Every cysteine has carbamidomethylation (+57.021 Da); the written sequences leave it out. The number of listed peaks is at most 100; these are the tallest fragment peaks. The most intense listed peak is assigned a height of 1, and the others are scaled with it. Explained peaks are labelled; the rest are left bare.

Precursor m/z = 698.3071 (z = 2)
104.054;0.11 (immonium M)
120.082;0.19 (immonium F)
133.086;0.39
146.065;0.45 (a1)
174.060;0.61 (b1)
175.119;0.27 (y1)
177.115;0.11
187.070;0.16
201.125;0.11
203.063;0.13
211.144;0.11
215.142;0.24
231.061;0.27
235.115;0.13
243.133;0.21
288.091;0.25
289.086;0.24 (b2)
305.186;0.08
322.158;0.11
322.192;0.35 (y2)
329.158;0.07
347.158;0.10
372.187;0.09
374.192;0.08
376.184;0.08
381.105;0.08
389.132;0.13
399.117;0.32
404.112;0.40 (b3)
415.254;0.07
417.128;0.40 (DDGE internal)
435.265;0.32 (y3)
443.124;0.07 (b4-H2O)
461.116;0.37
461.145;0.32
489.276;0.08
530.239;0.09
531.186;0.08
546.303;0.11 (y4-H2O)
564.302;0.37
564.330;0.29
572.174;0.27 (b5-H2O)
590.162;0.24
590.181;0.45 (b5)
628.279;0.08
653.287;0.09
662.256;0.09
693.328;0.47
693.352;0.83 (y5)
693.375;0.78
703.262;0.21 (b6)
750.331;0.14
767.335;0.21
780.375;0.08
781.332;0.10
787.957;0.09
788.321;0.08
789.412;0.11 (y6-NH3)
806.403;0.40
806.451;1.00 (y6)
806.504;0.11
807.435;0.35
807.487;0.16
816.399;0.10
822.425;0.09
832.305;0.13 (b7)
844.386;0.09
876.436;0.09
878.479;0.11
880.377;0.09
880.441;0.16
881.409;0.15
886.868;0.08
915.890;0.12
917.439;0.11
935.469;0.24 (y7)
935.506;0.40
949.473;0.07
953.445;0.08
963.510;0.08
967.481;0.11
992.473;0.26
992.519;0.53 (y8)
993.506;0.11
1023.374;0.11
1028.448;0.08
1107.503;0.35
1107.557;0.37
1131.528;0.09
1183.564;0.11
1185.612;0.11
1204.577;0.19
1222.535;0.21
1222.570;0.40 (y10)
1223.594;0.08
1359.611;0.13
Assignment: [Acetyl]-MDDGEIEELFR
How sure: 0.99
Chemical formula: C59H90N14O23S | Monoisotopic mass: 1394.6024 Da | Explained intensity: 38% | Bond coverage: 10 of 10 | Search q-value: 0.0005 | Protein match: EF hand (X801_07012, A0A1S8WS52) | Location: 1-11 | Protein's organism: Opisthorchis viverrini | Residues whose order the peaks leave open: none

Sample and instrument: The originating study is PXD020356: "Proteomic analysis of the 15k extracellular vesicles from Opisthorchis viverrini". Taxon: Opisthorchis viverrini. 15k EVs trypsin-shaved for surface peptides; sonicated to release cargo; pellet solubilised in Triton X-100/SDS for membrane proteins; SDS-PAGE in-gel digestion; Zip-Tip desalting; nanoLC C18 3-40% acetonitrile gradient; TripleTOF 6600 positive-mode IDA. Sample details: material: extracellular vesicles pelleting at 15,000 g (microvesicles); extract: EV cargo (luminal) proteins. The digest was prepared with trypsin. MS instrument: TripleTOF 6600.